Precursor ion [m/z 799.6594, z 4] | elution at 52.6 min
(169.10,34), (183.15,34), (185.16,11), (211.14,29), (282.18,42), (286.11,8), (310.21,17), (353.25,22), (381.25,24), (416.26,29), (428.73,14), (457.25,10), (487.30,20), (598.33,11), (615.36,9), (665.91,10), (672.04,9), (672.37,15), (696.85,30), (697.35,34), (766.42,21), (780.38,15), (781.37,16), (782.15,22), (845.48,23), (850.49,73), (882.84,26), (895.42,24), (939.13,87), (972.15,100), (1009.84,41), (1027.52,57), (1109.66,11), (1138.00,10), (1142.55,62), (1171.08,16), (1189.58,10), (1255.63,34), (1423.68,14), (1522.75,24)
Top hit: APLVTVDRVDQFDIYAHLDGGGPSGQAGALR (90%)
Calculated mass: 3194.6109 Da | Error: -0.7 ppm | Share of listed intensity explained: 68% | Cleavages seen: 12 of 30 | Neutral mass: 3194.608 Da
Annotated peaks:
* 169.10 = b2
* 183.15 = internal PL-CO
* 211.14 = internal PL
* 282.18 = b3
* 310.21 = internal PLV
* 353.25 = a4
* 381.25 = b4
* 416.26 = y4
* 428.73 = y9++
* 487.30 = y5
* 598.33 = y6-NH3
* 615.36 = y6
* 672.37 = y7
* 696.85 = y15++
* 697.35 = y15++ iso1
* 939.13 = y27+++
* 972.15 = y28+++
* 1009.84 = y29+++
* 1027.52 = y12
* 1142.55 = y13
* 1255.63 = y14

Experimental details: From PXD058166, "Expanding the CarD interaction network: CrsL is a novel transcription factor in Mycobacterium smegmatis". The sample originates from Mycolicibacterium smegmatis. Recorded for this sample: material: cells; genotype: CarD-FLAG; treatment: anhydrotetracycline induction; dose: 1 ng/mL anhydrotetracycline; time: exponential phase (6 h); medium: Middlebrook 7H9 with 0.2% glycerol and 0.05% Tween 80; extract: anti-FLAG immunoprecipitation eluate. Proteolysis: trypsin. Peptides were fragmented with HCD and the spectra were recorded on Orbitrap Fusion Lumos.